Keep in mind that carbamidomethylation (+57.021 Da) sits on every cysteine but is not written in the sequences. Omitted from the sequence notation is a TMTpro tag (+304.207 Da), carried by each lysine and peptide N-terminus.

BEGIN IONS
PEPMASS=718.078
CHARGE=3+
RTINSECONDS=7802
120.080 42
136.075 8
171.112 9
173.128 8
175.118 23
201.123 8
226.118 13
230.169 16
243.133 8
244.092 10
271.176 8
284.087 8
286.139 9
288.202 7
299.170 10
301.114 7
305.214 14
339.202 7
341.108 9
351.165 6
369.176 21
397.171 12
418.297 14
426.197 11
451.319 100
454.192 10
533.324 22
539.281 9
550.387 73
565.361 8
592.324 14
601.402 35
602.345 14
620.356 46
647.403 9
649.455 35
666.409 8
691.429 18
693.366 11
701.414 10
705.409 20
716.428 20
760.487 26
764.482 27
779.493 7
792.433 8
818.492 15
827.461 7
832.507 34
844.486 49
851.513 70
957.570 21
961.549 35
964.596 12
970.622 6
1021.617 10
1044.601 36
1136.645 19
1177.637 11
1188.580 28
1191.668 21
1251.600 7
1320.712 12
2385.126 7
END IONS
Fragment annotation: 175.12 = y_1, 288.20 = y_2, 601.40 = y_5, 716.43 = y_6, 844.49 = y_7, 957.57 = y_8, 1044.60 = y_9, 1191.67 = y_10, 1320.71 = y_11, 418.30 = b_1, 533.32 = b_2, 620.36 = b_3, 832.51 = b_5, 961.55 = b_6, 271.18 = y_2-NH3, 827.46 = y_7-NH3, 602.35 = b_3-H2O, 701.41 = b_4-H2O, 1177.64 = b_8-H2O, 120.08 = imm. F, 305.21 = cleaved tag
Proposed peptide: LDSVIEFSIQDSLLIR (99%)
Formula: C91[13C]7H163N21[15N]2O30 | Cleavages seen: 12 of 15 | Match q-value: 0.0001
Probable second peptide in the scan: ATDLLLDDSLVSLFGNR (3+), giving 592.32 = b_3, 693.37 = y_6, 705.41 = b_4, 792.43 = y_7, 818.49 = b_5

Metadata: Species sampled: Mus musculus. The sample: material: chondrocytes; extract: total protein (unenriched); fraction: 10. Peptides were produced with trypsin as the protease. Acquisition was done on Orbitrap Fusion Lumos.